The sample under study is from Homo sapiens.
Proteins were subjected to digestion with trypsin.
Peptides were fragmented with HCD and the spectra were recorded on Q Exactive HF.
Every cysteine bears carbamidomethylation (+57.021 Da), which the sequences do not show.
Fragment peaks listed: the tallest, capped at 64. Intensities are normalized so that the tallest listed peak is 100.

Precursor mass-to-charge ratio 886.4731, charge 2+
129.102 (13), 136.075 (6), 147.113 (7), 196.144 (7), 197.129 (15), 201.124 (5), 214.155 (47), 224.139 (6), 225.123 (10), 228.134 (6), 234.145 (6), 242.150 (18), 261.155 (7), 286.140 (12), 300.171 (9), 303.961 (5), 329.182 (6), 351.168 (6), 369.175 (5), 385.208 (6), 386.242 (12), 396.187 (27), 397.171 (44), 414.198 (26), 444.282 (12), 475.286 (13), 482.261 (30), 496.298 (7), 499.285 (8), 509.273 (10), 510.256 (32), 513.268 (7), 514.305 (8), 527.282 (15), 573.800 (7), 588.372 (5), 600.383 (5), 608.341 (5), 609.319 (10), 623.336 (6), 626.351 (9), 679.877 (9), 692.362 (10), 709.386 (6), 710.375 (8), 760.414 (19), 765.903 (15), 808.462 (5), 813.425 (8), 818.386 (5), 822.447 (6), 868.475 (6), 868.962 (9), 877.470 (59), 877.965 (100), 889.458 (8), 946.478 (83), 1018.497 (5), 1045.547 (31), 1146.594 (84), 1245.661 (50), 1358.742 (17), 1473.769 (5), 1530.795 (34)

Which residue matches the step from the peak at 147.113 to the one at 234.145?
A residue mass of 87.032, that of serine (S), matches the observed gap of 87.032.

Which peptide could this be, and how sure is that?
QIGDIVTVGECRPLSK
Match probability: 0.99

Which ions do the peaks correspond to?
129.102 y1-H2O | 147.113 y1 | 201.124 int VT | 214.155 a2 | 224.139 b2-H2O | 225.123 b2-NH3 | 234.145 y2 | 242.150 b2 | 286.140 int IGD | 385.208 int GDIV | 396.187 b4-H2O | 397.171 b4-NH3 | 414.198 b4 | 444.282 y4 | 499.285 a5 | 509.273 b5-H2O | 510.256 b5-NH3 | 527.282 b5 | 573.800 y10^2 | 600.383 y5 | 608.341 b6-H2O | 609.319 b6-NH3 | 623.336 y11^2 | 626.351 b6 | 679.877 y12^2 | 709.386 b7-H2O | 710.375 b7-NH3 | 760.414 y6 | 765.903 y14^2 | 808.462 b8-H2O | 813.425 b15^2 | 822.447 y15^2 | 877.470 p-H2O^2 | 877.965 p-NH3^2 | 889.458 y7 | 946.478 y8 | 1045.547 y9 | 1146.594 y10 | 1245.661 y11 | 1358.742 y12 | 1473.769 y13 | 1530.795 y14

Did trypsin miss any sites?
Count: 0.

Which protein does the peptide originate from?
Small ribosomal subunit protein uS17 (RPS11, P62280), residues 121 to 136.

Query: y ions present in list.
y1, y2, y4, y5, y6, y7, y8, y9, y10, y11, y12, y13, y14 and y15.